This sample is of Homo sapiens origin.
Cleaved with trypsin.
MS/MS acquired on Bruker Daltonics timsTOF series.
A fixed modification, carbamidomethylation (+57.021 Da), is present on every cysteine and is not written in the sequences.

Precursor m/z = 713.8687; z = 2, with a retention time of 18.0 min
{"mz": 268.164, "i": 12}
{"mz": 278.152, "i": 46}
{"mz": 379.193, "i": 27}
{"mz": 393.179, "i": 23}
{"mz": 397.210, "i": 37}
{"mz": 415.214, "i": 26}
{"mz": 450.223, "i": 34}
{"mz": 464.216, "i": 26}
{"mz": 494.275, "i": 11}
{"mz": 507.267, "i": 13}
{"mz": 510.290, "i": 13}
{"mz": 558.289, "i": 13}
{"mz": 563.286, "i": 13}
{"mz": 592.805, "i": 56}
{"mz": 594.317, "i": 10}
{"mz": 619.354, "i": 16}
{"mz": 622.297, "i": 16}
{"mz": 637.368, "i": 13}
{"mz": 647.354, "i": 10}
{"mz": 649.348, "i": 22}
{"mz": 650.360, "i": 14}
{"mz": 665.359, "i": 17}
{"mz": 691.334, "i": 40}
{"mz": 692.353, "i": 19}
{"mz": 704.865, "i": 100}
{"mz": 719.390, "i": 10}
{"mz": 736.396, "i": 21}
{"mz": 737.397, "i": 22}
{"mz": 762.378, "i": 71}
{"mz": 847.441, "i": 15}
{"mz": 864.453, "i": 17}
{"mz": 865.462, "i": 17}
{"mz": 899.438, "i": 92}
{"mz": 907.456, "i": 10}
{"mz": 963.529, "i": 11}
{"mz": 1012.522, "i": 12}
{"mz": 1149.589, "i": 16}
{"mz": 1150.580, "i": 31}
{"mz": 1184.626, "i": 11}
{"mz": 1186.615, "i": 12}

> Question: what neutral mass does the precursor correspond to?
1425.723 Da, from (m/z − 1.00728) × 2.

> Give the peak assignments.
278.152 y2 +MK, 393.179 y3 +D, 464.216 y4 +A, 563.286 y5 +V, 762.378 y7 +AQ, 899.438 y8 +H, 450.223 y8++, 1012.522 y9 +L, 592.805 y11++ +AT, 649.348 y12++ +I, 415.214 b4, 665.359 b6 +LH, 736.396 b7 +A, 864.453 b8 +Q, 963.529 b9 +V, 1149.589 b11 +AD, 397.210 b4-H2O, 510.290 b5-H2O, 647.354 b6-H2O, 637.368 a6, 704.865 precursor-H2O++, 865.462 b8 isotope

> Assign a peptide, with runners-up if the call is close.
{"Q[Deamidated]IATLHAQVADMK": "99%"}

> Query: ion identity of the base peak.
The annotation at m/z 704.865 is precursor-H2O++, which stands for the whole peptide after loss of water.

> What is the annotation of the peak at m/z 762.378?
For m/z 762.378, the assignment is y7: the last 7 residues (AQVADMK), charge 1+.

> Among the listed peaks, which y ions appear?
y2, y3, y4, y5, y7, y8, y9, y11 and y12.

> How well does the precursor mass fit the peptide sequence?
-4.0 ppm, based on a calculated m/z of 713.8716.